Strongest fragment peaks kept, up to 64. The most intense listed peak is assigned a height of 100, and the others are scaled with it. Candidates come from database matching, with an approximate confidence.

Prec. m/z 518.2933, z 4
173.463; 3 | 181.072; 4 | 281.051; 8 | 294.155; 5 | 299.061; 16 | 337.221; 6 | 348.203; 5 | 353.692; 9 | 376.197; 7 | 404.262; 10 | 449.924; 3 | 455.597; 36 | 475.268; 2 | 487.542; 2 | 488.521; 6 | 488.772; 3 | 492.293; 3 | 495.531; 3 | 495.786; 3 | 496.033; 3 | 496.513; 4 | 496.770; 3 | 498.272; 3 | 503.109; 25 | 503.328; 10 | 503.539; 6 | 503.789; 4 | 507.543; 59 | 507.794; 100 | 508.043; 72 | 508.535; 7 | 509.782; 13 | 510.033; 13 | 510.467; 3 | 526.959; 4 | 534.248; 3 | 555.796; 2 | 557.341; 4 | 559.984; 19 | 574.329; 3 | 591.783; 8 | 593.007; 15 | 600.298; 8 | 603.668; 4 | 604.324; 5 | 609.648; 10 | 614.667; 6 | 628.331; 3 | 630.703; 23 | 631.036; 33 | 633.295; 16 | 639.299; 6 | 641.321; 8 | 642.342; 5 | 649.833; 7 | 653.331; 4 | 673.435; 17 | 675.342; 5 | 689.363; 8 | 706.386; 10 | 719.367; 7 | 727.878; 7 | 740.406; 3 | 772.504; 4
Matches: {"(carb)-HLVVVDNHNQVVGLVTRK": 0.85}
Modifications: carbamylation on the N-terminus
Molecular formula: C90H152N30O26
Calculated mass: 2069.1494 Da
Mass error: -2.6 ppm
Cleavages seen: 13 of 17
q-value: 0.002
Protein match: H(+)/Cl(-) exchange transporter 7 (Clcn7, O70496)
Taxon: Mus musculus
Measured neutral mass: 2069.144 Da
Order not shown by the fragments: N7-H8, N9-Q10, T16-K18
Fragment assignments:
173.463; 3 <n/a> | 181.072; 4 <b1> | 281.051; 8 <n/a> | 294.155; 5 <b2> | 299.061; 16 <n/a> | 337.221; 6 <y6++> | 348.203; 5 <n/a> | 353.692; 9 <n/a> | 376.197; 7 <n/a> | 404.262; 10 <y3> | 449.924; 3 <n/a> | 455.597; 36 <y12+++> | 475.268; 2 <n/a> | 487.542; 2 <n/a> | 488.521; 6 <n/a> | 488.772; 3 <n/a> | 492.293; 3 <b4> | 495.531; 3 <n/a> | 495.786; 3 <n/a> | 496.033; 3 <n/a> | 496.513; 4 <n/a> | 496.770; 3 <n/a> | 498.272; 3 <n/a> | 503.109; 25 <n/a> | 503.328; 10 <y4> | 503.539; 6 <n/a> | 503.789; 4 <n/a> | 507.543; 59 <n/a> | 507.794; 100 <n/a> | 508.043; 72 <n/a> | 508.535; 7 <n/a> | 509.782; 13 <n/a> | 510.033; 13 <n/a> | 510.467; 3 <n/a> | 526.959; 4 <y14+++> | 534.248; 3 <n/a> | 555.796; 2 <n/a> | 557.341; 4 <y10++> | 559.984; 19 <y15+++> | 574.329; 3 <n/a> | 591.783; 8 <b10-NH3++> | 593.007; 15 <y16+++> | 600.298; 8 <b10++> | 603.668; 4 <n/a> | 604.324; 5 <n/a> | 609.648; 10 <n/a> | 614.667; 6 <n/a> | 628.331; 3 <n/a> | 630.703; 23 <y17+++> | 631.036; 33 <y17+++ isotope> | 633.295; 16 <n/a> | 639.299; 6 <n/a> | 641.321; 8 <b11-NH3++> | 642.342; 5 <n/a> | 649.833; 7 <b11++> | 653.331; 4 <n/a> | 673.435; 17 <y6> | 675.342; 5 <n/a> | 689.363; 8 <n/a> | 706.386; 10 <b6> | 719.367; 7 <b13-NH3++> | 727.878; 7 <b13++> | 740.406; 3 <y13++> | 772.504; 4 <y7>

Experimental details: Species sampled: Mus musculus. Conditions of this sample: run type: fraction series; strain: C57BL/6; material: hippocampus; extract: synaptosome fraction; treatment: DSSO cross-linking; fraction: SCX fraction 17. The digest was prepared with trypsin. Acquisition: CID on LTQ Orbitrap Elite.